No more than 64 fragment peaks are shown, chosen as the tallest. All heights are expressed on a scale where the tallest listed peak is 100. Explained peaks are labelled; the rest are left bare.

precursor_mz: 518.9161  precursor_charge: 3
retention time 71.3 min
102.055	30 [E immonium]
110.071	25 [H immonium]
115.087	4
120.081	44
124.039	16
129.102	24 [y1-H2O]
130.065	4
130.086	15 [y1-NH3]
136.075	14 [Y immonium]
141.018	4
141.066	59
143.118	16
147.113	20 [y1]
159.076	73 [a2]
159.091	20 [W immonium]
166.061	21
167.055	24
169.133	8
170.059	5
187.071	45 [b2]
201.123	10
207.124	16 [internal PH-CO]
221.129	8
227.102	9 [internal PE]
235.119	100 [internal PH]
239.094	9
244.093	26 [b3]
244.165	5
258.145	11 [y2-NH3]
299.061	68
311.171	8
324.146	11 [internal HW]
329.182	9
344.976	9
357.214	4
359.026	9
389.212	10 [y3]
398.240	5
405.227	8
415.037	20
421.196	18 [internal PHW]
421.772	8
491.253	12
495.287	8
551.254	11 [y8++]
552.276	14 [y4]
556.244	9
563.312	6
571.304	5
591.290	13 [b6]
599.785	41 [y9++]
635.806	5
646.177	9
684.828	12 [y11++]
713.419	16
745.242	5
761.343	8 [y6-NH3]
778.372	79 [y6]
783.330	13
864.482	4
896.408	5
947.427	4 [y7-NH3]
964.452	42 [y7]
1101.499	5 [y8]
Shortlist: {"GEGLPHWPEYNQK": 0.99}
Modified residues: none
Theoretical neutral mass: 1553.7263 Da
Precursor error: +0.1 ppm
Source protein: Liver carboxylesterase 1 (CES1, P23141)
Protein positions: 511-523
Taxon: Homo sapiens

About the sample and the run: Biological source: Homo sapiens. Conditions of this sample: method: Q Exactive, LC-MS/MS. Frag. method: HCD.